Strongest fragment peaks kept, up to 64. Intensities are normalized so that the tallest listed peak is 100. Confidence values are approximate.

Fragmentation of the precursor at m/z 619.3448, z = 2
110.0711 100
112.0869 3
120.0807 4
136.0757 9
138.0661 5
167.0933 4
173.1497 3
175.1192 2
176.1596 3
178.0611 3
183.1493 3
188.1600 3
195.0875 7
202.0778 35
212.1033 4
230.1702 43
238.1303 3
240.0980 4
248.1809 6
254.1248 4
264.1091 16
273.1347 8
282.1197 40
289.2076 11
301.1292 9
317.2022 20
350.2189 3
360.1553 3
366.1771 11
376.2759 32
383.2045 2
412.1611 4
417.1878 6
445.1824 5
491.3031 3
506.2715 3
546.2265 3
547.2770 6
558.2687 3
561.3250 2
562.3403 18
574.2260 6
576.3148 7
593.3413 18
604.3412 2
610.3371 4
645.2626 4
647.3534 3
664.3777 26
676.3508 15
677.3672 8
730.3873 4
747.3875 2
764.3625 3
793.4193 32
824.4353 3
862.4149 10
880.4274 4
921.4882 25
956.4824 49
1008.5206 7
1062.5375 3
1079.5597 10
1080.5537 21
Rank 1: [TMT6plex]-SPFDADK[TMT6plex]
Confidence: almost certain, 99%
Calculated monoisotopic mass: 1236.6756 Da
Bonds covered: 6 of 6
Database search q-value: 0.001
Measured neutral mass: 1236.675 Da
Residues the ladder does not order: none
Fragment annotation: 376.2759 (y1) | 491.3031 (y2) | 562.3403 (y3) | 677.3672 (y4) | 824.4353 (y5) | 921.4882 (y6) | 317.2022 (b1) | 561.3250 (b3) | 676.3508 (b4) | 747.3875 (b5) | 862.4149 (b6) | 289.2076 (a1) | 610.3371 (precursor-H2O++) | 360.1553 (int PFD) | 120.0807 (F immonium) | 230.1702 (whole tag)

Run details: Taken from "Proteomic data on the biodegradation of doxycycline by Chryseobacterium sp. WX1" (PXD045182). The material is from Chryseobacterium sp. P567. Sample details: strain: WX1; material: cells; time: 24 h; medium: doxycycline degradation medium. Protein cleavage by trypsin. Data were collected with HCD fragmentation on Orbitrap Exploris 480.